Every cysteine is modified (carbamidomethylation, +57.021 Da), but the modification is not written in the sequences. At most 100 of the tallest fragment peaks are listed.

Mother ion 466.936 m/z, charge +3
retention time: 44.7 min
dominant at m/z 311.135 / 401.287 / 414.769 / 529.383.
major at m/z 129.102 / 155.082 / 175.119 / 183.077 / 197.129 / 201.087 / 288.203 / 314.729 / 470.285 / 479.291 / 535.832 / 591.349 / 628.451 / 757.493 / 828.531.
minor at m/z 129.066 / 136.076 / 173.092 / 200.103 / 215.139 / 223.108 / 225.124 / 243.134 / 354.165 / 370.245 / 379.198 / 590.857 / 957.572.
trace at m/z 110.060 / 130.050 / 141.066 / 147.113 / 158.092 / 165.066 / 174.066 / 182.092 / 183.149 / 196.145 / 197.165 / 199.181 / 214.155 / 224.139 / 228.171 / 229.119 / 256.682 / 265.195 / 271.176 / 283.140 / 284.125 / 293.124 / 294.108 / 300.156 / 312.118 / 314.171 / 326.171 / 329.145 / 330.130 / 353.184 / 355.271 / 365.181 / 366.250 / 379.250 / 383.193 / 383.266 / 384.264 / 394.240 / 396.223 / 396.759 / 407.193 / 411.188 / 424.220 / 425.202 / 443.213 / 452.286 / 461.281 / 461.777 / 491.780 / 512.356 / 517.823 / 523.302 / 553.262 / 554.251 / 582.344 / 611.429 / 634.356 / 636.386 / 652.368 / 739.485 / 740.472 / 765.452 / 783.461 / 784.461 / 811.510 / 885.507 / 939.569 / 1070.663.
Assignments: 311.14 b(3)-H2O; 529.38 y(4); 401.29 y(3); 414.77 y(7)²⁺; 628.45 y(5); 470.29 y(8)-H2O²⁺; 183.08 b(2)-H2O; 828.53 y(7); 175.12 y(1); 479.29 y(8)²⁺; 591.35 y(10)-NH3²⁺; 757.49 y(6); 314.73 y(5)²⁺; 535.83 y(9)²⁺; 201.09 b(2); 288.20 y(2); 173.09 a(2); 200.10 int. AQ; 370.25 y(6)-H2O²⁺; 243.13 int. LE; 215.14 int. LE-CO; 957.57 y(8); 590.86 y(10)-H2O²⁺; 225.12 int. LE-H2O; 553.26 b(5)-H2O; 425.20 b(4)-NH3; 312.12 b(3)-NH3; 330.13 int. EAE; 424.22 b(4)-H2O; 554.25 b(5)-NH3; 228.17 int. VK; 265.20 y(4)²⁺; 314.17 int. LEA; 512.36 y(4)-NH3; 611.43 y(5)-NH3; 939.57 y(8)-H2O; 379.25 y(6)²⁺; 158.09 y(1)-NH3; 256.68 y(4)-NH3²⁺; 300.16 int. AEV; 443.21 int. LEAE; 739.49 y(6)-H2O; 811.51 y(7)-NH3; 1070.66 y(9); 740.47 y(6)-NH3; 329.15 b(3); 271.18 y(2)-NH3; 229.12 int. EV; 355.27 int. KLL; 384.26 y(3)-NH3
Leading candidate: EAQLEAEVKLLR
How sure: high
Modified residues: none
Elemental formula: C61H107N17O20
Intensity explained: 77%
Cleavages seen: 10 of 11
Protein: Golgi-associated PDZ and coiled-coil motif-containing protein (GOPC, Q9HD26)

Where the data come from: The sample under study is from Homo sapiens. The protease here was trypsin. Ion dissociation was performed by HCD.